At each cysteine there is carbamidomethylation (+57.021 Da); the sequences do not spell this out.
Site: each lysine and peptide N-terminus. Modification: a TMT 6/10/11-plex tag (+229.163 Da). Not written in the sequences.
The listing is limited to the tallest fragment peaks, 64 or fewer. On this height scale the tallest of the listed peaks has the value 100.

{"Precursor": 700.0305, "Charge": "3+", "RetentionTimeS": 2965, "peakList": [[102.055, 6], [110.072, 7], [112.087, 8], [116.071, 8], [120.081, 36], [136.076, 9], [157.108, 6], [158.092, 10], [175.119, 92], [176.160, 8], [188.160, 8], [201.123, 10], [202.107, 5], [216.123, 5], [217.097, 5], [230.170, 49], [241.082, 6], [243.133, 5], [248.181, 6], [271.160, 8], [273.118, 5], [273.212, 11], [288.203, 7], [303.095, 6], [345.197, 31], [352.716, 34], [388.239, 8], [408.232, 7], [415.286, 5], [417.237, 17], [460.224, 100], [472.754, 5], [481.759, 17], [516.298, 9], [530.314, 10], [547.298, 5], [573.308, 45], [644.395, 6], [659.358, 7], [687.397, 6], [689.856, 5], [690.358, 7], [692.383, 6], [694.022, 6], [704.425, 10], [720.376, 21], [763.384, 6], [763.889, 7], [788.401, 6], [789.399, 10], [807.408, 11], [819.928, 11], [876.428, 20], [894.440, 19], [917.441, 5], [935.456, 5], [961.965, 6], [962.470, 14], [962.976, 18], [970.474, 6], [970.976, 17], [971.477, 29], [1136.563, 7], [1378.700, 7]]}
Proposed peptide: DDIFSSLEEEGKDR
Confidence: 0.99
Modified residues: only the fixed ones
Formula: C84[13C]8H146N20[15N]2O33
Monoisotopic mass: 2097.0632 Da
Intensity explained: 74%
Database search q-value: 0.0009
Measured neutral mass: 2097.070 Da
Residues whose order the peaks leave open: L7-E8, G11-D13
Peak labels:
ion	m/z
y1	175.119
y4	704.425
y4++	352.716
y5++	417.237
y6++	481.759
y10	1378.700
y10++	689.856
y11++	763.384
y12++	819.928
b1	345.197
b2	460.224
b3	573.308
b4	720.376
b5	807.408
b6	894.440
b8	1136.563
y1-H2O	157.108
y1-NH3	158.092
y2-NH3	273.118
y4-NH3	687.397
y5-H2O++	408.232
y6-H2O++	472.754
b5-H2O	789.399
b6-H2O	876.428
a4	692.383
prec-H2O+++	694.022
int(SL)	201.123
int(LE)	243.133
int(GK)	415.286
int(GKD)	530.314
int(EGKD)	659.358
immonium E	102.055
immonium R-NH3	112.087
immonium F	120.081
tag ion	230.170
y10++ isotope	690.358
y11++ isotope	763.889

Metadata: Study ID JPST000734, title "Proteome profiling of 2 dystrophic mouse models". The specimen is from Mus musculus. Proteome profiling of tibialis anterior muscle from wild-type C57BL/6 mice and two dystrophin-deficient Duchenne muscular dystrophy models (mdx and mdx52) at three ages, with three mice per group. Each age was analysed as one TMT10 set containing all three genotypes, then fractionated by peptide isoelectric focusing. The enzyme used for digestion was trypsin. Data were collected with HCD fragmentation on Q Exactive.